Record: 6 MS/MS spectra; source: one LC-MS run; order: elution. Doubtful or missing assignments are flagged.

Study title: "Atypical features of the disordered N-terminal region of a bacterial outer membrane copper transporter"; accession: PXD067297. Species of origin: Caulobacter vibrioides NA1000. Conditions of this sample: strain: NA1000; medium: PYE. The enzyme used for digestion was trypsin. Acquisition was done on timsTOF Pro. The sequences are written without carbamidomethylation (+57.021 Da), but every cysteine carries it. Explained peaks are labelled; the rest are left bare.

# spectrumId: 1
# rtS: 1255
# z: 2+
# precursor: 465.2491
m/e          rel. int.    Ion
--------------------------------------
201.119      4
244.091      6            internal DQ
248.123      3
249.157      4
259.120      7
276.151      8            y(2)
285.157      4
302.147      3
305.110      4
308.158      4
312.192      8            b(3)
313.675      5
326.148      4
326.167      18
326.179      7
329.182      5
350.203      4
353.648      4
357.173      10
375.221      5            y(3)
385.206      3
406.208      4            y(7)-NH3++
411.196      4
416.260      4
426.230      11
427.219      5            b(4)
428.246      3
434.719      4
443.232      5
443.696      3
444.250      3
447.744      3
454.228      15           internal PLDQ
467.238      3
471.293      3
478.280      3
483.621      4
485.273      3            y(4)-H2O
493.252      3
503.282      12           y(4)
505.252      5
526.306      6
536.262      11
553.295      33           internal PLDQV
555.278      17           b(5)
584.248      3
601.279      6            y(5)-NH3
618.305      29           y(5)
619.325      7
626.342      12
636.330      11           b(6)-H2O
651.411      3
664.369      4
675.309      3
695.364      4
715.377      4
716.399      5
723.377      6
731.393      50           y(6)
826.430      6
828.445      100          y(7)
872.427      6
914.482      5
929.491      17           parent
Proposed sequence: TPLDQVKE [high, 99%]
PTMs: none
Formula: C40H68N10O15
Protein's organism: Caulobacter vibrioides
Cleavage: one end was not made by the enzyme
Order not shown by the fragments: K7-E8

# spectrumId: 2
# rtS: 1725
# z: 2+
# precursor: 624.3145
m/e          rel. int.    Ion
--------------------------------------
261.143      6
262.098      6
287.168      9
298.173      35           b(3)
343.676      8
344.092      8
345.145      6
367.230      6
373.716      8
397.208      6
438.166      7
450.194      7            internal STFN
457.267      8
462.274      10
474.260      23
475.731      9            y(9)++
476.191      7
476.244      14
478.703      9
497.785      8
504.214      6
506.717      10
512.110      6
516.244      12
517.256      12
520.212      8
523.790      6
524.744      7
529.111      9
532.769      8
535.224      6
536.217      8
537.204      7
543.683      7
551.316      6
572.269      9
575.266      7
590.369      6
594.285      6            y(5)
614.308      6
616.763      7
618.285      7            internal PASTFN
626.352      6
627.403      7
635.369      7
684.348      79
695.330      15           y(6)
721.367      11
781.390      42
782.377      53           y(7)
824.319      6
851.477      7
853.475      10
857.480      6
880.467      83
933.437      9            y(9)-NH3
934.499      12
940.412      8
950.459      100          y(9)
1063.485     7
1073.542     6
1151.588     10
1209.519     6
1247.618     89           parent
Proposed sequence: PSIPASTFNADK [low, 55%]

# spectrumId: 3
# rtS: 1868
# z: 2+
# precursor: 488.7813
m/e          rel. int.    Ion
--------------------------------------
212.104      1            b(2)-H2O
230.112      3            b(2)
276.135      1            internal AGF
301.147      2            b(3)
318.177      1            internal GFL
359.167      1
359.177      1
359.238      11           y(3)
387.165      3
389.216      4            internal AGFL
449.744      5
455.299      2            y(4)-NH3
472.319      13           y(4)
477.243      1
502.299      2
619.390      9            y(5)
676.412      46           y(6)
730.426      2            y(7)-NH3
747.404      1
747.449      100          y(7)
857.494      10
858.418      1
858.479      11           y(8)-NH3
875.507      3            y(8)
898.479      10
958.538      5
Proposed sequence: TQAGFLIAR [high, 99%]
PTMs: none
Formula: C44H73N13O12
Protein's organism: Caulobacter vibrioides
Cleavage: one end was not made by the enzyme
Order not shown by the fragments: I7-R9

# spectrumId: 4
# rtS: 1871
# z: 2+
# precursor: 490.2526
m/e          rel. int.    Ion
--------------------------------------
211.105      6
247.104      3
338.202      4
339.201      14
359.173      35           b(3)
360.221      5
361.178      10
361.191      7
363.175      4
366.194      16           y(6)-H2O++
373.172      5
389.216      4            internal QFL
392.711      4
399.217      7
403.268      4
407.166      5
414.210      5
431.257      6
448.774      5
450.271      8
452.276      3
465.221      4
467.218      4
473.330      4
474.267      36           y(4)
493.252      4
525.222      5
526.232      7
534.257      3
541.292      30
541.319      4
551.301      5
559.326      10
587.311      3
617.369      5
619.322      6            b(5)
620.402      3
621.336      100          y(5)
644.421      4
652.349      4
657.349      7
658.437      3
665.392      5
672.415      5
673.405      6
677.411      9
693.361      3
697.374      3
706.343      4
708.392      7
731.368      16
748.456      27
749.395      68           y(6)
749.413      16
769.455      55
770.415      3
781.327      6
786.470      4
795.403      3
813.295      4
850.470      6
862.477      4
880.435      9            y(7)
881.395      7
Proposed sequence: VMQFLADR [high, 98%]
PTMs: none
Formula: C43H70N12O12S
Protein's organism: Caulobacter vibrioides
Cleavage: one end was not made by the enzyme
Order not shown by the fragments: A6-R8

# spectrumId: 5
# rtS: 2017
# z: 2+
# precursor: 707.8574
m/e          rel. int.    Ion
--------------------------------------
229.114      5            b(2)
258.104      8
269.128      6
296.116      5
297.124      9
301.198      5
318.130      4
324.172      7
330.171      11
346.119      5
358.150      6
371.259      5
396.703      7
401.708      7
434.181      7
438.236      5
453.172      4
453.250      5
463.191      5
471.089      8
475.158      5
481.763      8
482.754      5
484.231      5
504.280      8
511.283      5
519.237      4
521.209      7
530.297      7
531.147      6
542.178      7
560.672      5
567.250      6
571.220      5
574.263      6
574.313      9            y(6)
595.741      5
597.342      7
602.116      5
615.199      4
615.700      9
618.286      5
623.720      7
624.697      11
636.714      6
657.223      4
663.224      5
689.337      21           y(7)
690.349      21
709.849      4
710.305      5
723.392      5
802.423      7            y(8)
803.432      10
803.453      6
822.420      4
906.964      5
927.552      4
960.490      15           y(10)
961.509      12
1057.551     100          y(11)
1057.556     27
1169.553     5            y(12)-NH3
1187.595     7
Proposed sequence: DLEPSALDAGALDK [fairly high, 90%]
PTMs: none
Formula: C60H99N15O24
Protein's organism: Caulobacter vibrioides
Cleavage: one end was not made by the enzyme
Order not shown by the fragments: D1-L2, S5-A6, A9-K14

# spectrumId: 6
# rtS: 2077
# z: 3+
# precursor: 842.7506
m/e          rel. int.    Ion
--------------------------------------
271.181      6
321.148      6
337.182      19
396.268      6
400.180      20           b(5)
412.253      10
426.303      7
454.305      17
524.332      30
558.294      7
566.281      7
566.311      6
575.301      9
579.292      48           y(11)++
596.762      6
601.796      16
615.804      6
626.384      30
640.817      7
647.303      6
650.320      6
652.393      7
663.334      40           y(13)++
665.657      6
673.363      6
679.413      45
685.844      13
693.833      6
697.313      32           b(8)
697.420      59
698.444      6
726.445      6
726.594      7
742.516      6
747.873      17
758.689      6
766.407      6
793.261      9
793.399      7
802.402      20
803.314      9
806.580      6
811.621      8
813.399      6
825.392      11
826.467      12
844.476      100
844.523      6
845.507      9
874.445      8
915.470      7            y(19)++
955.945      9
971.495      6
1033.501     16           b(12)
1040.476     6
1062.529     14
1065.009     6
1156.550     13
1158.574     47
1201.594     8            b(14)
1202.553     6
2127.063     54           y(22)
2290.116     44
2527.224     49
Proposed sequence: DAAAAPAEPAPAPAPAPPSDDSLADLK [low, 60%]